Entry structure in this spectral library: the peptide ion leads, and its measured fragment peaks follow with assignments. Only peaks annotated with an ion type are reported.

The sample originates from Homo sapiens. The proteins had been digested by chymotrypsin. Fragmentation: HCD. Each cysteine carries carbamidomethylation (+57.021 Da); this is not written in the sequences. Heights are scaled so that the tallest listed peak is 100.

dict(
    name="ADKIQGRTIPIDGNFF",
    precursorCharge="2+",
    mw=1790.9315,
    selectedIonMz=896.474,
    x=[166.087, 287.099, 297.157, 313.155, 315.167, 326.172, 357.214, 428.252, 434.168, 497.237, 644.306, 654.869, 731.892, 740.401, 792.359, 809.385, 813.936, 870.481, 887.965, 955.570, 983.565, 1165.709, 1193.702, 1236.639, 1308.728, 1364.699, 1477.784, 1479.792],
    RelativeIntensity=[17.6, 9.7, 20.2, 16.5, 8.0, 11.8, 17.2, 13.7, 8.2, 11.4, 11.1, 18.8, 7.4, 29.9, 9.8, 58.6, 14.4, 8.4, 13.0, 34.1, 100.0, 8.5, 18.8, 14.1, 18.9, 16.2, 8.5, 16.1],
    ann=["y1", "int DGN", "b3-H2O", "y2", "b3", "int PID", "int DKI", "b4", "int DGNF", "int PIDGN", "int PIDGNF", "b12^2", "b14-NH3^2", "b14^2", "y7-NH3", "y7", "b15^2", "b8", "parent-NH3^2", "a9", "b9", "a11", "b11", "y11", "b12", "y12", "y13", "b14"]
)
Chance of being right: 0.99

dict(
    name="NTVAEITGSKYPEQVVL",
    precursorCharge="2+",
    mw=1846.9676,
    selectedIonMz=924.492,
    x=[171.150, 188.103, 198.088, 199.108, 199.144, 216.098, 227.103, 228.135, 231.171, 287.172, 297.156, 300.156, 315.167, 355.162, 386.205, 454.231, 487.253, 497.237, 498.221, 515.248, 553.300, 600.337, 610.321, 611.305, 628.332, 684.395, 711.369, 712.355, 729.379, 750.873, 759.877, 786.402, 800.407, 809.412, 847.458, 850.433, 873.431, 975.553, 1001.529, 1062.584, 1119.607, 1146.581, 1164.592, 1202.644, 1220.655, 1333.738, 1390.688, 1462.782, 1518.746, 1533.819, 1617.816],
    RelativeIntensity=[11.6, 14.3, 20.2, 10.5, 17.1, 57.1, 28.1, 12.2, 26.6, 16.4, 48.5, 14.1, 60.4, 63.2, 42.2, 40.0, 8.8, 26.8, 10.8, 63.2, 25.5, 9.7, 23.5, 8.3, 30.1, 36.3, 14.5, 13.0, 26.8, 13.6, 26.1, 7.7, 9.3, 23.6, 19.0, 17.7, 12.0, 12.6, 13.8, 12.8, 41.3, 17.9, 100.0, 14.2, 59.8, 22.2, 29.7, 17.0, 21.4, 23.5, 12.2],
    ann=["int VV-CO", "a2", "b2-H2O", "int PE-CO", "int VV", "b2", "int PE", "int QV", "y2", "a3", "b3-H2O", "int VAE", "b3", "int PEQ", "b4", "int PEQV", "a5", "b5-H2O", "b5-NH3", "b5", "int PEQVV", "a6", "b6-H2O", "b6-NH3", "b6", "y6", "b7-H2O", "b7-NH3", "b7", "b14-H2O^2", "b14^2", "b8", "b15-H2O^2", "b15^2", "y7", "b16-NH3^2", "b9", "y8", "b10", "y9", "y10", "b11-H2O", "b11", "y11-H2O", "y11", "y12", "b13", "y13", "b14", "y14", "b15"]
)
Chance of being right: 0.99

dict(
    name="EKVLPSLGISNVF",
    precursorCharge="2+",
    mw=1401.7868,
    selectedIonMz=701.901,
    x=[166.087, 240.135, 258.145, 265.155, 301.151, 339.204, 341.256, 355.198, 357.214, 371.230, 442.304, 452.288, 468.283, 470.299, 555.315, 560.823, 567.352, 569.828, 610.357, 619.362, 749.458, 767.467, 806.477, 824.489, 916.479, 919.563, 933.505, 937.573, 1006.595, 1024.605, 1120.638, 1138.648, 1219.707, 1237.717],
    RelativeIntensity=[55.8, 40.6, 34.4, 29.8, 22.0, 19.6, 15.1, 15.4, 44.6, 21.0, 10.0, 58.1, 24.8, 80.6, 13.3, 12.4, 8.3, 13.5, 12.2, 13.5, 13.8, 20.2, 14.3, 39.2, 17.7, 17.3, 70.7, 33.0, 18.3, 19.4, 31.1, 100.0, 8.6, 14.3],
    ann=["y1", "b2-H2O", "b2", "y2", "int SNV", "b3-H2O", "int KVL", "int PSLG", "b3", "int SLGI", "a4", "b4-H2O", "int PSLGI", "b4", "int PSLGIS", "b11-H2O^2", "b5", "b11^2", "b12-H2O^2", "b12^2", "b7-H2O", "b7", "b8-H2O", "b8", "y9-NH3", "b9-H2O", "y9", "b9", "b10-H2O", "b10", "b11-H2O", "b11", "b12-H2O", "b12"]
)
Chance of being right: 0.99

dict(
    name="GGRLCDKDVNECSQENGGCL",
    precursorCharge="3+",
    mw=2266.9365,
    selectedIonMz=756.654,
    x=[271.152, 274.123, 275.081, 292.133, 388.166, 404.125, 451.713, 501.247, 544.269, 622.791, 659.294, 702.807, 746.324, 750.985, 787.392, 801.841, 810.353, 865.870, 866.364, 874.875, 902.420, 931.896, 951.899, 960.408, 979.913, 980.407, 988.918, 1001.489, 1060.426, 1068.934, 1077.464, 1115.532, 1244.574],
    RelativeIntensity=[13.6, 25.2, 34.4, 100.0, 12.6, 13.0, 13.9, 25.8, 16.1, 28.3, 50.1, 31.0, 18.0, 12.9, 13.0, 19.6, 56.1, 12.8, 22.6, 66.6, 20.1, 52.6, 15.1, 23.1, 17.4, 45.8, 52.0, 21.9, 18.2, 21.9, 15.2, 15.4, 18.0],
    ann=["b3", "y2-H2O", "int GGC", "y2", "y4-H2O", "int NEC", "b8^2", "b9^2", "b5", "b11^2", "b6", "b12^2", "b13^2", "parent-NH3^3", "b7", "b14-NH3^2", "b14^2", "b15-H2O^2", "b15-NH3^2", "b15^2", "b8", "b16^2", "b17-NH3^2", "b17^2", "b18-H2O^2", "b18-NH3^2", "b18^2", "b9", "b19-NH3^2", "b19^2", "y18^2", "b10", "b11"]
)
Chance of being right: 0.99